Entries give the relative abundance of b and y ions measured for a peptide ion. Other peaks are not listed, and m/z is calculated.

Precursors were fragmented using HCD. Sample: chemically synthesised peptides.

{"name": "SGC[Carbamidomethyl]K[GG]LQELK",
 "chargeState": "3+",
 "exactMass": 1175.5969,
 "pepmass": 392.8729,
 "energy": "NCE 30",
 "Mz": [145.0608,147.1128,260.1969,274.1183,305.0914,330.6603,389.2395,436.7636,516.7789,517.2980,545.2897,547.2293,630.3821,660.3134,788.3719,872.5200],
 "height": [49.0,100.0,88.0,11.0,44.0,4.0,41.0,4.0,19.0,72.0,7.0,31.0,64.0,10.0,3.0,8.0],
 "assignment": ["b2","y1","y2","b4^2","b3","b5^2","y3","y6^2","y7^2","y4","y8^2","b4","y5","b5","b6","y6"]}

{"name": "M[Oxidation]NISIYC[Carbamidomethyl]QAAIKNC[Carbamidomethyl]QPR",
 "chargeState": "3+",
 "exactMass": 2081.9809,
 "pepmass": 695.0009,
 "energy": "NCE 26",
 "Mz": [175.1190,262.0856,272.1717,375.1697,401.7031,462.2017,529.2822,560.2609,593.3115,673.3268,674.3039,754.8585,802.3988,811.4005,854.9165,911.4586,915.4829,968.4800,986.5200,1057.5571,1185.6157],
 "height": [3.0,22.0,3.0,22.0,2.0,2.0,2.0,2.0,1.0,11.0,6.0,35.0,9.0,20.0,100.0,23.0,5.0,6.0,4.0,5.0,1.0],
 "assignment": ["y1","b2","y2","b3","y6^2","b4","y9^2","y4","y10^2","y11^2","y5","y12^2","y6","y13^2","y14^2","y15^2","y7","y16^2","y8","y9","y10"]}

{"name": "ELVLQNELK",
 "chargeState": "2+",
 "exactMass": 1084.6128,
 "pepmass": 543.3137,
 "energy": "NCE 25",
 "Mz": [147.1128,243.1339,260.1969,342.2024,372.7162,389.2395,422.2504,455.2864,478.7924,503.2824,631.3409,697.3879,744.4250,843.4935],
 "height": [10.0,48.0,7.0,16.0,22.0,4.0,23.0,2.0,3.0,35.0,68.0,1.0,100.0,59.0],
 "assignment": ["y1","b2","y2","b3","y6^2","y3","y7^2","b4","y8^2","y4","y5","b6","y6","y7"]}

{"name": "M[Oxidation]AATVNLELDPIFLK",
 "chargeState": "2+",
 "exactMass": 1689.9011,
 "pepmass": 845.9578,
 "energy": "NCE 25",
 "Mz": [147.1128,219.0798,260.1969,290.1169,391.1646,407.2653,490.2330,604.2759,617.4021,717.3600,732.4291,845.5131,974.5557,1074.5135,1087.6398,1201.6827,1300.7511,1401.7988,1472.8359],
 "height": [14.0,59.0,8.0,40.0,29.0,21.0,9.0,8.0,74.0,10.0,25.0,24.0,52.0,10.0,27.0,100.0,31.0,58.0,24.0],
 "assignment": ["y1","b2","y2","b3","b4","y3","b5","b6","y5","b7","y6","y7","y8","b10","y9","y10","y11","y12","y13"]}

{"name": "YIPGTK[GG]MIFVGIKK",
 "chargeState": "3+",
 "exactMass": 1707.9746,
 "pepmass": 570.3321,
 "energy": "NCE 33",
 "Mz": [147.1128,272.6945,275.2078,277.1547,346.2287,388.2918,431.2289,445.3133,544.3817,589.3599,639.8837,668.3945,691.4501,716.9209,935.5746,1177.7125],
 "height": [9.0,1.0,13.0,15.0,2.0,2.0,3.0,17.0,10.0,1.0,2.0,6.0,15.0,100.0,7.0,2.0],
 "assignment": ["y1","y5^2","y2","b2","y6^2","y3","b4","y4","y5","y9^2","y10^2","y11^2","y6","y12^2","y8","y9"]}

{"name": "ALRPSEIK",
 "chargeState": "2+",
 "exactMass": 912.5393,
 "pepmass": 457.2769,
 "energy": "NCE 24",
 "Mz": [147.1128,260.1969,327.6821,341.2296,389.2395,525.3143,573.3243,654.3569,767.4410],
 "height": [38.0,75.0,3.0,6.0,1.0,4.0,3.0,100.0,34.0],
 "assignment": ["y1","y2","b6^2","b3","y3","b5","y5","b6","b7"]}

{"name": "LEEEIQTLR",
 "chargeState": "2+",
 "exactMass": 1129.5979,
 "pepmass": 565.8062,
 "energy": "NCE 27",
 "Mz": [175.1190,243.1339,288.2030,315.7003,372.1765,389.2507,501.2191,517.3093,614.3032,630.3933,759.4359,888.4785,1017.5211],
 "height": [7.0,49.0,3.0,1.0,8.0,16.0,9.0,29.0,2.0,21.0,26.0,100.0,19.0],
 "assignment": ["y1","b2","y2","y5^2","b3","y3","b4","y4","b5","y5","y6","y7","y8"]}